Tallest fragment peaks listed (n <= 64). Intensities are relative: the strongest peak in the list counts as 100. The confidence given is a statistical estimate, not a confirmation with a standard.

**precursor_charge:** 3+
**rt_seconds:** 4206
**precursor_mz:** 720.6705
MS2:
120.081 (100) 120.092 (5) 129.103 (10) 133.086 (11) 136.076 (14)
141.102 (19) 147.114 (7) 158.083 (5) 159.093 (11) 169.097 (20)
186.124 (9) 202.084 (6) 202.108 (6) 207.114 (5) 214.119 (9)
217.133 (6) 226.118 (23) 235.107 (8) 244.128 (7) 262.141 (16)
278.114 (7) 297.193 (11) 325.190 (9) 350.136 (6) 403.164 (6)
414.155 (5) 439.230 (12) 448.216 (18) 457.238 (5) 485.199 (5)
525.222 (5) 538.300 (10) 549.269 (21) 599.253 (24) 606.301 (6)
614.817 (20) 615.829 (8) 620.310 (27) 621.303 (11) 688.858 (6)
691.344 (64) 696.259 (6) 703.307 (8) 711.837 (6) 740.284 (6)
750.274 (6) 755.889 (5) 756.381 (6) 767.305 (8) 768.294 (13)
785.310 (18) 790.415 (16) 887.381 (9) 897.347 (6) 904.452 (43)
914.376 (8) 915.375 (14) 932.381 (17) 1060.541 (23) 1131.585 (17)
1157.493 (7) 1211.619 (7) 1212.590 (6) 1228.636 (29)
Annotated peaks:
- 147.114: y1
- 262.141: y2
- 448.216: y3
- 549.269: y4
- 620.310: y5
- 691.344: y6
- 790.415: y7
- 904.452: y8
- 1060.541: y10
- 1131.585: y11
- 1228.636: y12
- 614.817: y12^2
- 235.107: b2
- 350.136: b3
- 785.310: b7
- 932.381: b8
- 1157.493: b11
- 129.103: y1-H2O
- 244.128: y2-H2O
- 1211.619: y12-NH3
- 606.301: y12-NH3^2
- 696.259: b6-H2O
- 767.305: b7-H2O
- 768.294: b7-NH3
- 914.376: b8-H2O
- 207.114: a2
- 141.102: internal PA-CO
- 169.097: internal PA
- 186.124: internal VN-CO
- 202.084: internal NS
- 214.119: internal VN
- 226.118: internal PAG
- 278.114: internal YN
- 325.190: internal PAGV
- 403.164: internal TWD
- 439.230: internal PAGVN
- 538.300: internal PAGVNV
- 120.081: immonium F
- 136.076: immonium Y
- 159.093: immonium W
Interpretation: FSDYNSAFPAGVNVAATWDK (confidence 0.99)
Chemical formula: C99H138N24O31; Error: -2.9 ppm; Bond coverage: 15 of 19; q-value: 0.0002

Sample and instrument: Species in the dataset: Lathyrus oleraceus and Aspergillus oryzae RIB40. The digesting enzyme was trypsin. Mass spectrometer used: Orbitrap Exploris 480.